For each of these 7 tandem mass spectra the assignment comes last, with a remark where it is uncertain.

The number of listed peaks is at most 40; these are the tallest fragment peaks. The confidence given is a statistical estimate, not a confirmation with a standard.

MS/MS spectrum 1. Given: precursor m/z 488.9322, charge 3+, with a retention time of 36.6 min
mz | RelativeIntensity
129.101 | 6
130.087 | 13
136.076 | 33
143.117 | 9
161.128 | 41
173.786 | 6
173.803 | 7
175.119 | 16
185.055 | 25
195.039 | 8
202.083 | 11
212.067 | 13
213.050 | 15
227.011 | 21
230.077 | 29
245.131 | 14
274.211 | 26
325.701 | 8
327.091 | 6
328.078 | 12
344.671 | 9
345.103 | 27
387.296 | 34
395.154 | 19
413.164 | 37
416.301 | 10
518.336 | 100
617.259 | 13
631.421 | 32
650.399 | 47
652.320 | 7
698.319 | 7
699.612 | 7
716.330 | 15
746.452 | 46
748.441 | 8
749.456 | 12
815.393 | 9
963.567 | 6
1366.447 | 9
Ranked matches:
1) T(-h2o)VTAM(ox)DVVYALKR: 45%
2) TVT(-h2o)AM(ox)DVVYALKR: 40%
Localization is not certain.
Fragment ions, assuming the first:
650.40 → y_5
136.08 → imm(Y)
175.12 → y_1
716.33 → b_7
617.26 → b_6
749.46 → y_6
416.30 → y_3
815.39 → b_8
325.70 → y_5^2
698.32 → b_7-18
963.57 → y_8

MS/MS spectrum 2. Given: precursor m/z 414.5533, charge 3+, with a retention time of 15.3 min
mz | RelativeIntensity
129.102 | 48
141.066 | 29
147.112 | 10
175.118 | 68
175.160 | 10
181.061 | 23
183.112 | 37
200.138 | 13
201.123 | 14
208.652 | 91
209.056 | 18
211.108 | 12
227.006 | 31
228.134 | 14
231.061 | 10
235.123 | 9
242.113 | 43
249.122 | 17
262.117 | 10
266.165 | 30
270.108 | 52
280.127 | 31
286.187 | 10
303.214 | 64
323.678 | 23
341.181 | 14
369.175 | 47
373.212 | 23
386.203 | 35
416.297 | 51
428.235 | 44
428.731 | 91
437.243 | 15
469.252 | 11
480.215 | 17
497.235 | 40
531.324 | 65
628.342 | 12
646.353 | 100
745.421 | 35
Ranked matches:
1) GT(-h2o)EVQVDDIKR: 65%
2) GTE(-h2o)VQVDDIKR: 20%
Localization is not certain.
Fragment ions, assuming the first:
646.35 → y_5
208.65 → y_3^2
428.73 → y_7-17^2
175.12 → y_1
531.32 → y_4
303.21 → y_2
270.11 → b_3
416.30 → y_3
369.18 → b_4
428.24 → y_7-18^2
242.11 → a_3
497.24 → b_5
745.42 → y_6
266.17 → y_4^2
141.07 → b_2
373.21 → y_6^2
323.68 → y_5^2
437.24 → y_7^2
228.13 → int(VQ)
341.18 → a_4
200.14 → y_3-17^2
628.34 → y_5-18
231.06 → int(DD)
286.19 → y_2-17

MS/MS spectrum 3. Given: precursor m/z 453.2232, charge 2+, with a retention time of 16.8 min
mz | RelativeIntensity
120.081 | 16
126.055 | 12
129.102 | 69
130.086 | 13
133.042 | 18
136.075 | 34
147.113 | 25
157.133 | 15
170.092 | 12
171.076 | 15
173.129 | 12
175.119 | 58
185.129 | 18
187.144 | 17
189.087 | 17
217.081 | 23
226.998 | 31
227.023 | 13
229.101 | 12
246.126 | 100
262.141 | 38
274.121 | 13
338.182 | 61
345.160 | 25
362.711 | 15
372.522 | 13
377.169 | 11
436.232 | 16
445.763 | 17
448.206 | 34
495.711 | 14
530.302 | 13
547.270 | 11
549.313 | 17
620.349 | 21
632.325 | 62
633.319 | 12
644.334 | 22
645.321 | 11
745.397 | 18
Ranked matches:
1) C(cam)LALADDK: 99%
Modifications: carbamidomethylation on C1 | Molecular formula: C37H64N10O14S | Precursor error: -0.6 ppm | Matched intensity: 44% | Specificity: one end was not made by the enzyme
Fragment ions:
246.13 → a_2
129.10 → y_1-18
632.33 → y_6
262.14 → y_2
448.21 → y_4
345.16 → b_3
147.11 → y_1
133.04 → a_1
745.40 → y_7
130.09 → y_1-17
274.12 → b_2
377.17 → y_3

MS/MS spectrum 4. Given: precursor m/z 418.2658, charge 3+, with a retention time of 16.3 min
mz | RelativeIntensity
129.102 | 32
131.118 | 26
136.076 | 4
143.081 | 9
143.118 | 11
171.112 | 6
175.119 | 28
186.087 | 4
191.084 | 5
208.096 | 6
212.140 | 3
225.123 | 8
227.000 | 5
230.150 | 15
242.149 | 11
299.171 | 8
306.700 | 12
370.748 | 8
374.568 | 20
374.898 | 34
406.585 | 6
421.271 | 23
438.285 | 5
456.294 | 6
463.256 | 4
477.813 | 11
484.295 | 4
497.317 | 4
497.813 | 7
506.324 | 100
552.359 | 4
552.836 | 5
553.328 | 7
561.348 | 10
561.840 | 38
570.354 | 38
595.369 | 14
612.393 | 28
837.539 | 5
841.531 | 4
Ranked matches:
1) IQGITKPAIRR: 99%
Modifications: none | Molecular formula: C55H101N19O14 | Precursor error: -1.6 ppm | Matched intensity: 68% | Specificity: one end was not made by the enzyme
Fragment ions:
506.32 → y_9^2
570.35 → y_10^2
561.84 → y_10-17^2
175.12 → y_1
612.39 → y_5
421.27 → y_7^2
230.15 → int(TK)
595.37 → y_5-17
306.70 → y_5^2
242.15 → b_2
477.81 → y_8^2
143.12 → int(GI-28)
561.35 → y_10-18^2
225.12 → b_2-17
370.75 → y_6^2
299.17 → b_3
497.81 → y_9-17^2
171.11 → int(GI)
438.29 → int(PAIR)
186.09 → int(QG)
497.32 → y_9-18^2
841.53 → y_7
212.14 → int(TK-18)

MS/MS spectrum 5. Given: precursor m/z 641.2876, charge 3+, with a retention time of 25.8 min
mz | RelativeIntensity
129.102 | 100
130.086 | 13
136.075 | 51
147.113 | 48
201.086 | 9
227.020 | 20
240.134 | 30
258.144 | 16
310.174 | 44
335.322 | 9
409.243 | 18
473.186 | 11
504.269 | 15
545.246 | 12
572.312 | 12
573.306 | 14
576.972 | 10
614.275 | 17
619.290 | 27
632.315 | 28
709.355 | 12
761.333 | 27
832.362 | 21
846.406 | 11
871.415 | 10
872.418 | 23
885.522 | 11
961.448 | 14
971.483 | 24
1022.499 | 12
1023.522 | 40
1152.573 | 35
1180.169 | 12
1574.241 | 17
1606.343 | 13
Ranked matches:
1) (cam)-KETESEAEDNLDDLEK: 35%
2) KE(cam)TESEAEDNLDDLEK: 15%
3) KETE(cam)SEAEDNLDDLEK: 15%
4) K(cam)ETESEAEDNLDDLEK: 5%
Localization is not certain.
Fragment ions, assuming the first:
129.10 → y_1-18
147.11 → y_1
619.29 → y_5
761.33 → b_6
832.36 → b_7
614.28 → b_5-18
258.14 → y_2-18
504.27 → y_4
961.45 → y_8
130.09 → y_1-17
545.25 → b_4
846.41 → y_7
473.19 → int(DDLE)

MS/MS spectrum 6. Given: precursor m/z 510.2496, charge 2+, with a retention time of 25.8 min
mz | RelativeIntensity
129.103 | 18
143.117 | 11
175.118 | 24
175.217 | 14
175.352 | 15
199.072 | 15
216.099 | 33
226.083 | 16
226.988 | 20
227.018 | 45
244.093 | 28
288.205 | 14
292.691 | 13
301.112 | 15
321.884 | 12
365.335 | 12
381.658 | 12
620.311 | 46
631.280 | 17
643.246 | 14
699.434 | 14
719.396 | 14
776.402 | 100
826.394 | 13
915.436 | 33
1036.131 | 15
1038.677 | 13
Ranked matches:
1) NEGVNW(diox)LR: 85%
Modifications: dioxidation on W6 | Molecular formula: C43H66N14O15 | Precursor error: +1.4 ppm | Matched intensity: 49%
Fragment ions:
776.40 → y_6
620.31 → y_4
216.10 → a_2
244.09 → b_2
175.12 → y_1
226.08 → b_2-18
301.11 → b_3
288.21 → y_2
719.40 → y_5

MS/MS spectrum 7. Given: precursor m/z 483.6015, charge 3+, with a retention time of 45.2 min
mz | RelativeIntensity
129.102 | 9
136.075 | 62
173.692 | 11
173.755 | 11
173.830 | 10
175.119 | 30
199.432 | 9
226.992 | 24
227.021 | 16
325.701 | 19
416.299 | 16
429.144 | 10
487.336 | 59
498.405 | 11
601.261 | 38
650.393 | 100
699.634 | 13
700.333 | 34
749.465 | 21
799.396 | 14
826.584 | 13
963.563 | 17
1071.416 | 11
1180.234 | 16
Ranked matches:
1) T(-h2o)VTAMDVVYALKR: 45%
2) TVT(-h2o)AMDVVYALKR: 40%
Localization is not certain.
Fragment ions, assuming the first:
650.39 → y_5
136.08 → imm(Y)
487.34 → y_4
601.26 → b_6
700.33 → b_7
175.12 → y_1
749.47 → y_6
325.70 → y_5^2
963.56 → y_8
416.30 → y_3
799.40 → b_8

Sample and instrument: Organism(s): Homo sapiens. Recorded for this sample: treatment: bait: KAT6A-P300 fusion. Peptides were produced with trypsin as the protease. Precursors were fragmented using HCD; instrument: Orbitrap Exploris 480.